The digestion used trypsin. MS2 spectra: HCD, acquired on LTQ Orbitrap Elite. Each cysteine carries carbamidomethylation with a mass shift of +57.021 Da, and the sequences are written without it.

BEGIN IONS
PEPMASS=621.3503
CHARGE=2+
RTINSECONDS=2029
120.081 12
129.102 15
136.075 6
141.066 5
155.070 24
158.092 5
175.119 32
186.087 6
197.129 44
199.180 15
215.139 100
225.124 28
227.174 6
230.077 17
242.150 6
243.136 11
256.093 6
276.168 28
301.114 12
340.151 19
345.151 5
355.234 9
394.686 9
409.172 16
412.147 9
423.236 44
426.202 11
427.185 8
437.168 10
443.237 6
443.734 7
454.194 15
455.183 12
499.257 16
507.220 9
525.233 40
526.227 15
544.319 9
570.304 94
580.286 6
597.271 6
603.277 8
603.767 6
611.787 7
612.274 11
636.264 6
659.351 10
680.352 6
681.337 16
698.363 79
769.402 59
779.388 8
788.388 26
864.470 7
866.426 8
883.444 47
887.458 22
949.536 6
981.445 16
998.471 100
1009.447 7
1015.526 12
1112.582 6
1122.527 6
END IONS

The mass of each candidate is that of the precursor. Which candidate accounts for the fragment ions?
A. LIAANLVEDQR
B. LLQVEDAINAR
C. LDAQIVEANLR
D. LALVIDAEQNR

Answer: B
Looking at matched b and y ions, we get 3 for A, 10 for B, 2 for C and 1 for D.

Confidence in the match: very likely, 90%
Fragment ions: 175.119 y1 | 544.319 y5 | 659.351 y6 | 788.388 y7 | 887.458 y8 | 1015.526 y9 | 227.174 b2 | 355.234 b3 | 698.363 b6 | 769.402 b7 | 158.092 y1-17 | 998.471 y9-17 | 499.257 y9-18^2 | 680.352 b6-18 | 681.337 b6-17 | 864.470 b8-18 | 199.180 a2